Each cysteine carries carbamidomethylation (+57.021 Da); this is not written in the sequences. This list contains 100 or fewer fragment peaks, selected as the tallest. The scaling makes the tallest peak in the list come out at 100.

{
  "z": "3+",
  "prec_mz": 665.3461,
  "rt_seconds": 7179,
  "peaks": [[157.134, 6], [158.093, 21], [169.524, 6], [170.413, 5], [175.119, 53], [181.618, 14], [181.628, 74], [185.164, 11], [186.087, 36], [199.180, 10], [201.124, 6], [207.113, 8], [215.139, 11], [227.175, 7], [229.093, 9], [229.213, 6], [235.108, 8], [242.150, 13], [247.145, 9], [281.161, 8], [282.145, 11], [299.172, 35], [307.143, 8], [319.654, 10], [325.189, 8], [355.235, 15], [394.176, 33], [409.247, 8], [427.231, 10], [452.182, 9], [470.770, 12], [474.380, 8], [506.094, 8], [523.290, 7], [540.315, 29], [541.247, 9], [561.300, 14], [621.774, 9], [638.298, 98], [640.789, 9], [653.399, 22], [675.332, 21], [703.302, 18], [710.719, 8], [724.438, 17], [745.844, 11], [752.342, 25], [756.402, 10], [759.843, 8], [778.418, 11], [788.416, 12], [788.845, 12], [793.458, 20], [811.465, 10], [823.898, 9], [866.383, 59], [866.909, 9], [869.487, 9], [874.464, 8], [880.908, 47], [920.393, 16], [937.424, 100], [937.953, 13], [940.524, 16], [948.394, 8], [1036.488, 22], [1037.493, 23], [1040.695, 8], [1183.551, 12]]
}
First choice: NAIQLLASFVANNPFSCK (high, 99%)
Mass error: +3.7 ppm
Explained intensity: 60%
Protein match: Condensin complex subunit 1 (Ncapd2, A0A9J7GFE8)
Order taken from the database: N1-A2, C17-K18
Identified fragments: 307.143 y2, 394.176 y3, 541.247 y4, 638.298 y5, 319.654 y5²⁺, 752.342 y6, 866.383 y7, 937.424 y8, 1036.488 y9, 1183.551 y10, 186.087 b2, 299.172 b3, 427.231 b4, 540.315 b5, 653.399 b6, 724.438 b7, 811.465 b8, 920.393 y8-NH3, 281.161 b3-H2O, 282.145 b3-NH3, 523.290 b5-NH3, 793.458 b8-H2O, 940.524 b9-H2O, 158.093 a2, 199.180 int. LL-CO, 207.113 int. SF-CO, 227.175 int. LL, 229.093 int. NN, 235.108 int. SF, 242.150 int. IQ, 247.145 int. FV, 355.235 int. IQL, 1037.493 y9 13C

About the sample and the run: In terms of species, the sample is from Cricetulus griseus. Experimental condition: strain: CHO-K1GS (non-antibody producing); material: cell pellet; medium: CD FortiCHO with 4 mM L-glutamine; treatment: cycloheximide before harvest; dose: 100 µg/ml for 5 min; time: 96 h (exponential phase). The peptides result from digestion with trypsin. The instrument in this experiment was Orbitrap Eclipse; ions were fragmented by HCD.